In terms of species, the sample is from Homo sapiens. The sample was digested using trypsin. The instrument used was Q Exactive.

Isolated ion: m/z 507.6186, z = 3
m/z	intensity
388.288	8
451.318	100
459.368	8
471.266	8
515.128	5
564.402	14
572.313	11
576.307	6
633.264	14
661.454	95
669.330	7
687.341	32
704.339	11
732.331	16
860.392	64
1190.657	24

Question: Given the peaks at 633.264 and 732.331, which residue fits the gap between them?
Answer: Delta = 99.067; match: valine (V) (residue mass 99.068).

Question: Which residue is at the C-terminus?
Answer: Residue: lysine (K).

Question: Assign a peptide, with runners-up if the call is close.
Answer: (+42.01)-MDTSRVQPIK(+304.21) - very high

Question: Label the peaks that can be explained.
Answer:
y1	451.318
int SRVQ	471.266
y2	564.402
b5	633.264
y3	661.454
a6	704.339
b6	732.331
b7	860.392

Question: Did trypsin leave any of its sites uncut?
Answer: missed=1; after R5.

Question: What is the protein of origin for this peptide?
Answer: Small ribosomal subunit protein eS28 (RPS28, P62857), residues 1 to 10.

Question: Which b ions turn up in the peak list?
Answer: b5, b6 and b7.

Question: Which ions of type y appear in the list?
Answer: y1, y2 and y3.